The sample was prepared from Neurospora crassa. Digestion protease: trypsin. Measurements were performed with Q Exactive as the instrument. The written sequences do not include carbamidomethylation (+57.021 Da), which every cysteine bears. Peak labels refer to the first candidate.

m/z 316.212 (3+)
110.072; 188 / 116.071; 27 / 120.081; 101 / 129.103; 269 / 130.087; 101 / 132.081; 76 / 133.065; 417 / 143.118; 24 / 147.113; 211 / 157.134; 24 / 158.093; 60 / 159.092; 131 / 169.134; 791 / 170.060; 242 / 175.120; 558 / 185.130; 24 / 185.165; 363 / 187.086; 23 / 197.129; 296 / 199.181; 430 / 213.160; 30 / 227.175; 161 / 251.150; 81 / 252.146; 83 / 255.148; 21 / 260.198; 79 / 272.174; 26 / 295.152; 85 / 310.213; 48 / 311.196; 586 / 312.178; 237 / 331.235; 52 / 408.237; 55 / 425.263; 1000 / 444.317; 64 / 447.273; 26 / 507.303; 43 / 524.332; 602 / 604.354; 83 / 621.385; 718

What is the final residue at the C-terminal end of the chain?
Residue: arginine (R).

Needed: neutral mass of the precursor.
945.614 Da, which is the difference m/z − 1.00728 multiplied by 3.

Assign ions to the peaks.
110.07 → Imm-H
158.09 → y1-NH3
169.13 → int VP-CO
175.12 → y1
185.17 → int LV-CO
197.13 → int VP
199.18 → a2
213.16 → int LV
227.18 → b2
251.15 → int LH
295.15 → y2-NH3
310.21 → int LVP
311.20 → y5++
312.18 → y2
408.24 → y3-NH3
425.26 → y3
447.27 → int PVLH
507.30 → y4-NH3
524.33 → y4
604.35 → y5-NH3
621.39 → y5

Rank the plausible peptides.
LLVPVLHR (confidence 99%)

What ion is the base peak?
The signal at m/z 425.263 is annotated y3: the last 3 residues (LHR), charge 1+.

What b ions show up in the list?
b2.

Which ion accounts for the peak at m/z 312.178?
That peak, m/z 312.178, is y2: the last 2 residues (HR), charge 1+.